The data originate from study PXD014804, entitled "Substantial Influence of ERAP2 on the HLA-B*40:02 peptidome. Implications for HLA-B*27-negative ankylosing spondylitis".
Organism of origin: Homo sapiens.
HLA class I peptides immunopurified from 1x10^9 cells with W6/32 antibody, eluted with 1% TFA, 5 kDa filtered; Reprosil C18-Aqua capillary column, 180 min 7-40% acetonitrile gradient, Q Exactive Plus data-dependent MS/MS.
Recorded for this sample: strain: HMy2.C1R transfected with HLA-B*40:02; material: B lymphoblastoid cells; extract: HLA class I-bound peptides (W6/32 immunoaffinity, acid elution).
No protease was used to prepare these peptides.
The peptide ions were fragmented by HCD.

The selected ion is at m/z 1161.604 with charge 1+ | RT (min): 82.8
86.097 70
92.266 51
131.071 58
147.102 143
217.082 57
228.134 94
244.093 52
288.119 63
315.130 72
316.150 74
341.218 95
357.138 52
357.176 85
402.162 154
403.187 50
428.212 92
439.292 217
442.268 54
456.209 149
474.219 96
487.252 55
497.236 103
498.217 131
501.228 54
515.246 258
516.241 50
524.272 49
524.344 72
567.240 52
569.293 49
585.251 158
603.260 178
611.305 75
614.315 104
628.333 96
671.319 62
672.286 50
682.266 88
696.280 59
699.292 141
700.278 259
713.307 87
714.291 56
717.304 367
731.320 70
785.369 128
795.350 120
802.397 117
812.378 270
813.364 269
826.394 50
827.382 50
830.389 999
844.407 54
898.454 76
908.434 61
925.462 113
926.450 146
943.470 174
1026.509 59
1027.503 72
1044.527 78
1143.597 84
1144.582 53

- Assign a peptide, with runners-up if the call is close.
  1) SEVSAENILTV - 99%

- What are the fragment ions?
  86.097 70 L/I immonium
92.266 51 unknown
131.071 58 unknown
147.102 143 unknown
217.082 57 b2
228.134 94 int(NI)
244.093 52 int(EN)
288.119 63 int(SAE)
315.130 72 int(AEN)
316.150 74 b3
341.218 95 int(NIL)
357.138 52 unknown
357.176 85 int(ENI)
402.162 154 int(SAEN)
403.187 50 b4
428.212 92 int(AENI)
439.292 217 unknown
442.268 54 int(NILT)
456.209 149 b5-H2O
474.219 96 b5
487.252 55 unknown
497.236 103 unknown
498.217 131 unknown
501.228 54 unknown
515.246 258 unknown
516.241 50 unknown
524.272 49 unknown
524.344 72 unknown
567.240 52 unknown
569.293 49 unknown
585.251 158 b6-H2O
603.260 178 b6
611.305 75 unknown
614.315 104 unknown
628.333 96 unknown
671.319 62 unknown
672.286 50 unknown
682.266 88 unknown
696.280 59 unknown
699.292 141 b7-H2O
700.278 259 b7-NH3
713.307 87 unknown
714.291 56 unknown
717.304 367 b7
731.320 70 unknown
785.369 128 unknown
795.350 120 unknown
802.397 117 a8
812.378 270 b8-H2O
813.364 269 b8-NH3
826.394 50 unknown
827.382 50 unknown
830.389 999 b8
844.407 54 unknown
898.454 76 unknown
908.434 61 unknown
925.462 113 b9-H2O
926.450 146 b9-NH3
943.470 174 b9
1026.509 59 b10-H2O
1027.503 72 b10-NH3
1044.527 78 b10
1143.597 84 prec-H2O
1144.582 53 prec-NH3